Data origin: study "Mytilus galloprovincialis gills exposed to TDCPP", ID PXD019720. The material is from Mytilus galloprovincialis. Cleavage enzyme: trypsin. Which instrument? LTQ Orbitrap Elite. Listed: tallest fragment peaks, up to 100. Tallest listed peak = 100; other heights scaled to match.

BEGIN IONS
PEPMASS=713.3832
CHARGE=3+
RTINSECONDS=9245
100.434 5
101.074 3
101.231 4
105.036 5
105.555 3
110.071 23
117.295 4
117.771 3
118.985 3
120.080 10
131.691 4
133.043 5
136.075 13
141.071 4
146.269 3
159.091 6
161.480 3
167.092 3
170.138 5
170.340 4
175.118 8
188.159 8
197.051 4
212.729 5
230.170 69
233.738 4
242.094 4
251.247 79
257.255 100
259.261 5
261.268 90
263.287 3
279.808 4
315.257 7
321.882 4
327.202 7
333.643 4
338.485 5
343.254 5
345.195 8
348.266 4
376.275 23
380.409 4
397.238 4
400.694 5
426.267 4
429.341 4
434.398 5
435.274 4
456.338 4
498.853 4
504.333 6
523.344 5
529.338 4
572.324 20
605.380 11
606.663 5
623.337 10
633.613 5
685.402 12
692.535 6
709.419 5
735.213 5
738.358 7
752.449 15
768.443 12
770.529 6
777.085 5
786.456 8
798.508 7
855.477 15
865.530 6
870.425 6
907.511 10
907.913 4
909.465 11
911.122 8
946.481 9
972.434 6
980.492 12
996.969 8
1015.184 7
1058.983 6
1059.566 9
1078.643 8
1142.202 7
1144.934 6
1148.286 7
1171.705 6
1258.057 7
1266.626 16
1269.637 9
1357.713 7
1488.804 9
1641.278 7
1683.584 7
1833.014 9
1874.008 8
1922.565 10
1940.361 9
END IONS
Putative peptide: [+229.1629]-IGGDITC[+57.0215]LVAGTQC[+57.0215]SK[+229.1629]
Match probability: 0.90
Elemental formula: C84[13C]8H158N22[15N]2O29S2; Bond coverage: 10 of 15; From protein: Electron transfer flavoprotein subunit alpha (MGAL_10B018844, A0A8B6GN87)
Labelled peaks: 230.170 tag ion | 376.275 y1 | 572.324 b4 | 768.443 b6-18 | 980.492 y7 | 685.402 b5 | 909.465 y6 | 623.337 y3 | 1059.566 b8 | 946.481 b7 | 786.456 b6 | 315.257 a1 | 133.043 C(cam) immonium | 343.254 b1